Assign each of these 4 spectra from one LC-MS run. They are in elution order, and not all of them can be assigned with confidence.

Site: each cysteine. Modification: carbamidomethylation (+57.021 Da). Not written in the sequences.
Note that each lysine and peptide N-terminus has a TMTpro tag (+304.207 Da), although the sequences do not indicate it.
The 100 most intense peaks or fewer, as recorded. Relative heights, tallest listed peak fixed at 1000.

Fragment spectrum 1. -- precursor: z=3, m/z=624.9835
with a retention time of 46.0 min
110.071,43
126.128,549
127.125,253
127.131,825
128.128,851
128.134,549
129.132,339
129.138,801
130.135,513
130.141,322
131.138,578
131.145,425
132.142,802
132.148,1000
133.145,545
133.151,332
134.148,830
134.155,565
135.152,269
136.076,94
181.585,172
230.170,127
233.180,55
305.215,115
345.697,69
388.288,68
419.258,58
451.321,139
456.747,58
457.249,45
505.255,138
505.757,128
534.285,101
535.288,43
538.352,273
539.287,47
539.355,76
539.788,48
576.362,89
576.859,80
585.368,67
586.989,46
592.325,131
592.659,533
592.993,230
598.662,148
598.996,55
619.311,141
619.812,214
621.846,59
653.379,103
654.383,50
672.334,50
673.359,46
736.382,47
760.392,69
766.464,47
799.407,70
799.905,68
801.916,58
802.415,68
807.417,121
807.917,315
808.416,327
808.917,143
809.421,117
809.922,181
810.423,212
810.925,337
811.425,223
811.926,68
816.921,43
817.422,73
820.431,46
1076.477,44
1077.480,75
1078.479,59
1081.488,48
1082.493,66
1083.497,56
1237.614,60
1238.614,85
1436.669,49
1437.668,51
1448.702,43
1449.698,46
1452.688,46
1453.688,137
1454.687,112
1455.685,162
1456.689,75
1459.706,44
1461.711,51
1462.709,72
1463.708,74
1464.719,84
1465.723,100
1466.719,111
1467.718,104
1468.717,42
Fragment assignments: 451.321 y1+ +K, 538.352 y2+ +S, 653.379 y3+ +D, 766.464 y4+ +L, 419.258 b1+ +N, 534.285 b2+ +D, 345.697 b3++ +R, 1436.669 y9-H2O+, 1437.668 y9-NH3+, 673.359 b3-NH3+, 760.392 b4-NH3+, 505.255 b6-H3PO4++, 1237.614 b8-H3PO4+, 592.325 parent-H3PO4+++, 619.311 parent-NH3+++, 136.076 imm(Y), 305.215 tag ion, 126.128 reporter ion, 127.125 reporter ion, 127.131 reporter ion, 128.128 reporter ion, 128.134 reporter ion, 129.132 reporter ion, 129.138 reporter ion, 130.135 reporter ion, 130.141 reporter ion, 131.138 reporter ion, 131.145 reporter ion, 132.142 reporter ion, 132.148 reporter ion, 133.145 reporter ion, 133.151 reporter ion, 134.148 reporter ion, 134.155 reporter ion, 135.152 reporter ion, 505.757 b6-H3PO4++ iso1, 535.288 b2+ iso1, 539.355 y2+ iso1, 654.383 y3+ iso1, 1238.614 b8-H3PO4+ iso1
Peptide matches: {"NDRSYS[+79.9663]LDSK": "secure"}
Elemental formula: C64[13C]14H128N17[15N]4O29P; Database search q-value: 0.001; Residues the ladder does not order: S4-S6

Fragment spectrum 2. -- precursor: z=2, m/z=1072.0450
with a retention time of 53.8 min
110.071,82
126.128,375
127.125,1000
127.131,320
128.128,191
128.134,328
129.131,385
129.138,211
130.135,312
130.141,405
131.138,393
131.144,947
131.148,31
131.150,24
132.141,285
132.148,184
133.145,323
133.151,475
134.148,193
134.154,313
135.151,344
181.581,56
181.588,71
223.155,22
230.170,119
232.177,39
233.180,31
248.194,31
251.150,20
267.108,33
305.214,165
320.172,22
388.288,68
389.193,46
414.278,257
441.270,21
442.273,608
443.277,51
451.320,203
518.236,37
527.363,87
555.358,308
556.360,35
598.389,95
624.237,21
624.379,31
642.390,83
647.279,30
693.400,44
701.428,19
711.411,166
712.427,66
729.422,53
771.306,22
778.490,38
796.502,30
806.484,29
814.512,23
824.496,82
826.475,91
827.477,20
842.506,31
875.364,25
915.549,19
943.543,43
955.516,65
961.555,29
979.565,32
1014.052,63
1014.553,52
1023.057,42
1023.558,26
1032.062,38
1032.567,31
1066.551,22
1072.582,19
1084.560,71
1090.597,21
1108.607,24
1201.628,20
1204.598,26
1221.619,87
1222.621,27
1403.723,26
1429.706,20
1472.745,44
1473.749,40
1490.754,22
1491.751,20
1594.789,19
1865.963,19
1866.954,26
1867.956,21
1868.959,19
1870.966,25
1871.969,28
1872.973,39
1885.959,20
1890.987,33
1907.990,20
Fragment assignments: 451.320 y1+ +K, 598.389 y2+ +F, 712.427 y3+ +N, 826.475 y4+ +N, 955.516 y5+ +E, 1084.560 y6+ +E, 1221.619 y7+ +H, 442.273 b1+ +H, 555.358 b2+ +I, 642.390 b3+ +S, 1066.551 y6-H2O+, 1204.598 y7-NH3+, 1403.723 y9-H3PO4+, 1490.754 y10-H3PO4+, 624.379 b3-H2O+, 711.411 b4-H3PO4+, 824.496 b5-H3PO4+, 961.555 b6-H3PO4+, 1090.597 b7-H3PO4+, 1594.789 b11-H3PO4+, 414.278 a1+, 527.363 a2+, 1023.057 parent-H3PO4++, 223.155 int IH-CO, 251.150 int IH, 267.108 int HE, 110.071 imm(H), 305.214 tag ion, 126.128 reporter ion, 127.125 reporter ion, 127.131 reporter ion, 128.128 reporter ion, 128.134 reporter ion, 129.131 reporter ion, 129.138 reporter ion, 130.135 reporter ion, 130.141 reporter ion, 131.138 reporter ion, 131.144 reporter ion, 131.148 reporter ion, 131.150 reporter ion, 132.141 reporter ion, 132.148 reporter ion, 133.145 reporter ion, 133.151 reporter ion, 134.148 reporter ion, 134.154 reporter ion, 135.151 reporter ion, 443.277 b1+ iso1, 556.360 b2+ iso1, 827.477 y4+ iso1, 1023.558 parent-H3PO4++ iso1, 1222.621 y7+ iso1, 1491.751 y10-H3PO4+ iso1
Peptide matches: {"HISS[+79.9663]IHEENNFK": "secure"}
Elemental formula: C79[13C]14H146N21[15N]4O30P; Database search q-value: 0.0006; Residues the ladder does not order: S4-I5

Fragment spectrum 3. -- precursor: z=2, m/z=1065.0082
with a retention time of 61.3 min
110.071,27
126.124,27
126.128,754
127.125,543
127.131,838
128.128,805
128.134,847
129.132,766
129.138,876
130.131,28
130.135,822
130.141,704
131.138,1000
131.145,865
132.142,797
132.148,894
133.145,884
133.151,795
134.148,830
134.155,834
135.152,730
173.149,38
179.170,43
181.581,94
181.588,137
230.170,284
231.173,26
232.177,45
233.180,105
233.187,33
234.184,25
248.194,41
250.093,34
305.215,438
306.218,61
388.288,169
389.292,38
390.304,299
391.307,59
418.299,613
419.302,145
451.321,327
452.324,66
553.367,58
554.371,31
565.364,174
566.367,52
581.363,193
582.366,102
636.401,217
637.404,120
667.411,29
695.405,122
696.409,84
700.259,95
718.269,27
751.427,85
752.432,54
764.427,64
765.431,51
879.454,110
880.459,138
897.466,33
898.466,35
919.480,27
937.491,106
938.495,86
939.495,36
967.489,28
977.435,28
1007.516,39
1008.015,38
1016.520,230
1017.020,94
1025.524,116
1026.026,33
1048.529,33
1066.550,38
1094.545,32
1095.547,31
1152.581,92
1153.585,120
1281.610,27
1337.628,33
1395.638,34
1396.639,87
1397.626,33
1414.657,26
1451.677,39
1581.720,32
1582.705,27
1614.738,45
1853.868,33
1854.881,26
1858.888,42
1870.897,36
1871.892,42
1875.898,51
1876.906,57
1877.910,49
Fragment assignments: 451.321 y1+ +K, 565.364 y2+ +N, 636.401 y3+ +A, 751.427 y4+ +D, 937.491 y6+ +GE, 1152.581 y8+ +SQ, 418.299 b1+ +L, 581.363 b2+ +Y, 695.405 b3+ +N, 977.435 b5+ +S[+79.9663]D, 919.480 y6-H2O+, 1048.529 y7-NH3+, 764.427 b4-H3PO4+, 879.454 b5-H3PO4+, 1094.545 b7-H3PO4+, 1395.638 b10-H3PO4+, 390.304 a1+, 553.367 a2+, 667.411 a3+, 305.215 tag ion, 126.124 reporter ion, 126.128 reporter ion, 127.125 reporter ion, 127.131 reporter ion, 128.128 reporter ion, 128.134 reporter ion, 129.132 reporter ion, 129.138 reporter ion, 130.131 reporter ion, 130.135 reporter ion, 130.141 reporter ion, 131.138 reporter ion, 131.145 reporter ion, 132.142 reporter ion, 132.148 reporter ion, 133.145 reporter ion, 133.151 reporter ion, 134.148 reporter ion, 134.155 reporter ion, 135.152 reporter ion, 306.218 tag ion iso1, 391.307 a1+ iso1, 419.302 b1+ iso1, 452.324 y1+ iso1, 554.371 a2+ iso1, 566.367 y2+ iso1, 582.366 b2+ iso1, 637.404 y3+ iso1, 696.409 b3+ iso1, 752.432 y4+ iso1, 765.431 b4-H3PO4+ iso1, 938.495 y6+ iso1, 939.495 y6+ iso2, 1095.547 b7-H3PO4+ iso1, 1153.585 y8+ iso1
Peptide matches: {"LYNS[+79.9663]DSQGEDANK": "secure"}
Elemental formula: C74[13C]14H140N19[15N]4O35P; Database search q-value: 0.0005; Residues the ladder does not order: S4-D5, S6-Q7, G8-E9

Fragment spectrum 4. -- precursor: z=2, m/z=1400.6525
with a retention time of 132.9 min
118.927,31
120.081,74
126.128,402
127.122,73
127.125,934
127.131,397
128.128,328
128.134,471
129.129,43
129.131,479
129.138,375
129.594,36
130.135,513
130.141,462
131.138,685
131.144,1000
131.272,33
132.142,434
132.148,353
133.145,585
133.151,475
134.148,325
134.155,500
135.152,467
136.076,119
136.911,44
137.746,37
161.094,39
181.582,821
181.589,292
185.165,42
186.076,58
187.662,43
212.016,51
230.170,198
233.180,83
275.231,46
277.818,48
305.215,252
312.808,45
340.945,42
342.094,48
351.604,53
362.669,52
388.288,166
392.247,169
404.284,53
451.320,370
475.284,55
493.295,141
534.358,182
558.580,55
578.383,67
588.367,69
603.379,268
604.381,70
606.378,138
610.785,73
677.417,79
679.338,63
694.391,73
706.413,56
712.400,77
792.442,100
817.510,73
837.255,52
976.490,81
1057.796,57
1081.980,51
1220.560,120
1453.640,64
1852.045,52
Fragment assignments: 451.320 y1+ +K, 392.247 b1+ +S, 493.295 b2+ +T, 606.378 b3+ +L, 677.417 b4+ +A, 792.442 b5+ +D, 534.358 y2-H3PO4+, 694.391 y3-H3PO4+, 475.284 b2-H2O+, 588.367 b3-H2O+, 976.490 b7-H3PO4+, 1220.560 b9-H3PO4+, 578.383 a3+, 136.076 imm(Y), 305.215 tag ion, 126.128 reporter ion, 127.122 reporter ion, 127.125 reporter ion, 127.131 reporter ion, 128.128 reporter ion, 128.134 reporter ion, 129.129 reporter ion, 129.131 reporter ion, 129.138 reporter ion, 130.135 reporter ion, 130.141 reporter ion, 131.138 reporter ion, 131.144 reporter ion, 132.142 reporter ion, 132.148 reporter ion, 133.145 reporter ion, 133.151 reporter ion, 134.148 reporter ion, 134.155 reporter ion, 135.152 reporter ion
Peptide matches: {"STLADS[+79.9663]DEDYSIITLCT[+79.9663]K": "favoured", "STLADS[+79.9663]DEDYS[+79.9663]IITLCTK": "outside chance", "STLADS[+79.9663]DEDYSIIT[+79.9663]LCTK": "outside chance"}

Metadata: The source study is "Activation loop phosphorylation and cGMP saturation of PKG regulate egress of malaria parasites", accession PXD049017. Sample: Plasmodium falciparum 3D7. Protein cleavage by trypsin. The measurements used Orbitrap Eclipse as the mass spectrometer and HCD for fragmentation.